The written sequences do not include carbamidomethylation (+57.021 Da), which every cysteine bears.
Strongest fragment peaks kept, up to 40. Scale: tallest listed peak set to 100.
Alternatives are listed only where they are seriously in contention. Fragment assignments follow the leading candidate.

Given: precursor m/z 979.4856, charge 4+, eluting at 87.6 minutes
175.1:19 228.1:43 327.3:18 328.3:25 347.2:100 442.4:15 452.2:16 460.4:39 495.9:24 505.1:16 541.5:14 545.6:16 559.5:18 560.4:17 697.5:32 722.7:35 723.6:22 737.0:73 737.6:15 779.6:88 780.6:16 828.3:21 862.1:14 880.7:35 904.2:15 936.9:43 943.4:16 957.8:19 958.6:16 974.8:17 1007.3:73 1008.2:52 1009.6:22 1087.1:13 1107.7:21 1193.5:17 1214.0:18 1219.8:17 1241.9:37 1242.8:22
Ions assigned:
| m/z | ion |
|---|---|
| 175.1 | y1 +R |
| 347.2 | y3 +GD |
| 460.4 | y4 +I |
| 559.5 | y5 +V |
| 722.7 | y6 +Y |
| 779.6 | y7 +G |
| 880.7 | y8 +T |
| 505.1 | y9^2 +Q |
| 1107.7 | y10 +V |
| 737.0 | b12^2 |
| 957.8 | b16^2 |
| 1007.3 | b17^2 +V |
| 1241.9 | b22^2 |
| 828.3 | b22^3 |
| 936.9 | b25^3 +VQV |
| 442.4 | y4-H2O |
| 541.5 | y5-H2O |
| 943.4 | y18-H2O^2 |
| 780.6 | y7 13C |
Assignment: FDPNRHQAMFEVPNTEVPN(deam)GTVVQVVQTGYVIGDR
Estimated confidence: weak
Next best: FDPNRHQAMFEVPN(deam)TEVPNGTVVQVVQTGYVIGDR (very weak); FDPN(deam)RHQAMFEVPNTEVPNGTVVQVVQTGYVIGDR (very weak)
The fragments leave the site open.

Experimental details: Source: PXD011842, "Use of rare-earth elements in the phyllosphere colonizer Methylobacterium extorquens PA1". The sample derives from Methylorubrum extorquens PA1. Sample details: strain: PA1; material: bacterial cells. The sample was digested using trypsin. Data were collected with HCD fragmentation on Orbitrap Fusion. Fragments were measured at unit resolution, so match them within 0.5 m/z.